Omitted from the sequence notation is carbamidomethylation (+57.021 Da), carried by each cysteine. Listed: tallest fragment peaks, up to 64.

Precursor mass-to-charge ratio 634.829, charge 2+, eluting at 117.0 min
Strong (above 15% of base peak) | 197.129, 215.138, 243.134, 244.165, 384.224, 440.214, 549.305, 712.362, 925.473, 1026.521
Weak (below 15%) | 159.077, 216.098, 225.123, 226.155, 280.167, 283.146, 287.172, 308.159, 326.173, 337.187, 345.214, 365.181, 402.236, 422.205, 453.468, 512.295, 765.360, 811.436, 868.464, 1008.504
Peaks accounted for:
* 244.165 = y2 +PK
* 345.214 = y3 +T
* 402.236 = y4 +G
* 549.305 = y5 +F
* 712.362 = y6 +Y
* 811.436 = y7 +V
* 868.464 = y8 +G
* 925.473 = y9 +G
* 1026.521 = y10 +T
* 243.134 = b2 +EL
* 226.155 = y2-H2O
* 384.224 = y4-H2O
* 1008.504 = y10-H2O
* 225.123 = b2-H2O
* 326.173 = b3-H2O
* 440.214 = b5-H2O
* 215.138 = a2
* 159.077 = int TG
* 216.098 = int TGG
Best hit: ELTGGVYFGTPK, 99%
Modifications: none | Calculated mass: 1267.6449 Da | Bond coverage: 9 of 11 | Neutral mass: 1267.643 Da

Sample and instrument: Protease for the digest: trypsin. The data come from Q Exactive HF.